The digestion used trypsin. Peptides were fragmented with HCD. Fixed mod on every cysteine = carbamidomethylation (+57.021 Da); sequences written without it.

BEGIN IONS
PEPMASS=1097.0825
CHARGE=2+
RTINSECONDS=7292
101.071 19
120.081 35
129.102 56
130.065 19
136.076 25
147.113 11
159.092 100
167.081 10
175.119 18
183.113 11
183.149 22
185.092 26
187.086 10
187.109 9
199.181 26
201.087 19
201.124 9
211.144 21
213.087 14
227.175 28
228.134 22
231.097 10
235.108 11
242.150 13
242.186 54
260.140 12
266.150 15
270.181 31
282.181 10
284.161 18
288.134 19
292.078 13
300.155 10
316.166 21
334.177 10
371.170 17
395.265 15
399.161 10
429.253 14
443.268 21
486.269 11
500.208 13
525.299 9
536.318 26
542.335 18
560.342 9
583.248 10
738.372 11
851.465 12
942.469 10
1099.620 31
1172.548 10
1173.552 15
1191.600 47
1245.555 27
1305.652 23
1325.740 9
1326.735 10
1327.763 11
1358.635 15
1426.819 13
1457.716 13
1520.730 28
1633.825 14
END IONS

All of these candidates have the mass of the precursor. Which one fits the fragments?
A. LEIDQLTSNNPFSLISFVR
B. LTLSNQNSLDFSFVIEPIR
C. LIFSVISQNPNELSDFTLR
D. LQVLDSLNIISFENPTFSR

LIFSVISQNPNELSDFTLR, labeled C. b and y ions matched to peaks: 1 for A, 1 for B, 11 for C and 2 for D.

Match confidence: confident
Ions assigned: 175.12 y1; 536.32 y4; 738.37 y6; 851.47 y7; 1191.60 y10; 1305.65 y11; 1520.73 y13; 1633.83 y14; 227.18 b2; 560.34 b5; 1099.62 b10; 443.27 b4-18; 542.34 b5-18; 199.18 a2; 316.17 internal FSV-18; 334.18 internal FSV; 101.07 imm(Q); 120.08 imm(F)